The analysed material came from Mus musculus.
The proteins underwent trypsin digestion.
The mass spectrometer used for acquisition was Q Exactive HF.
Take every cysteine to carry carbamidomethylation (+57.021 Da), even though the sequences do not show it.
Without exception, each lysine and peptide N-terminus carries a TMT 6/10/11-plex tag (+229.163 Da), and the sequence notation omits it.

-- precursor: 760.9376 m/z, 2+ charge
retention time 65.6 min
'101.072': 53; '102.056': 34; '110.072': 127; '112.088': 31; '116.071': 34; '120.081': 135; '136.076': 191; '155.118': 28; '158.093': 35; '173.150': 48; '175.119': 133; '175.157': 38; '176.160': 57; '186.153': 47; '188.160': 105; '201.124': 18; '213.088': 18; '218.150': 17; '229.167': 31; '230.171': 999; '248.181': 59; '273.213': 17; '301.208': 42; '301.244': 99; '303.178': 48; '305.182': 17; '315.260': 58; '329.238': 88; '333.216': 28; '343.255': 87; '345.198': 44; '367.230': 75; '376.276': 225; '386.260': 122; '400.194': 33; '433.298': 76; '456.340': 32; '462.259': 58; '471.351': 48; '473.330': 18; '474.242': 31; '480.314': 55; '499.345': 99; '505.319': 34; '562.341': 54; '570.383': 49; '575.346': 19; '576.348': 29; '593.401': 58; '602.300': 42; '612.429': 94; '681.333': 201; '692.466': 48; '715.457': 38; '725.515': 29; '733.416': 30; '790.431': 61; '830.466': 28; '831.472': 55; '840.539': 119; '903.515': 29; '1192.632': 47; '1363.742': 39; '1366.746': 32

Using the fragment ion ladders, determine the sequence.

The precursor ion (m/z 760.9376, charge 2+) has a neutral mass of 1519.861 Da.

y series, reading in from the C-terminus, initial value water plus a proton (19.018):
y1 175.119: +156.101 = R
y2 303.178: +128.059 = Q
y? 681.333: +378.155 = a gap, not read here
y? 1192.632: +511.299 = a gap, not read here
From the final y ion to the whole peptide (MH+): 328.24 = V with the terminal +229.16

b ladder (N-terminus first), start = proton (1.007):
b1 329.238: +328.231 = V with the terminal +229.16
b2 386.260: +57.022 = G
b3 499.345: +113.085 = L/I
b4 612.429: +113.084 = L/I
b5 725.515: +113.086 = L/I
b6 840.539: +115.024 = D

So far the sequence reads VGLLLD[378.155]QR, with masses in place of the unread parts. I and L are not distinguished.

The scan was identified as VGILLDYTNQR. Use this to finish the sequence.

378.155: YTN, 378.154 by calculation
Its calculated mass is 1519.856 Da, and the precursor gives 1519.861.

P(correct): 99%
Fragment matches: y1+ = 175.119; y2+ = 303.178; y5+ = 681.333; y10+ = 1192.632; b1+ = 329.238; b2+ = 386.260; b3+ = 499.345; b4+ = 612.429; b5+ = 725.515; b6+ = 840.539; y1-NH3+ = 158.093; y3-NH3+ = 400.194; a1+ = 301.244; a3+ = 471.351; immonium Q = 101.072; immonium R-NH3 = 112.088; immonium Y = 136.076; whole tag = 230.171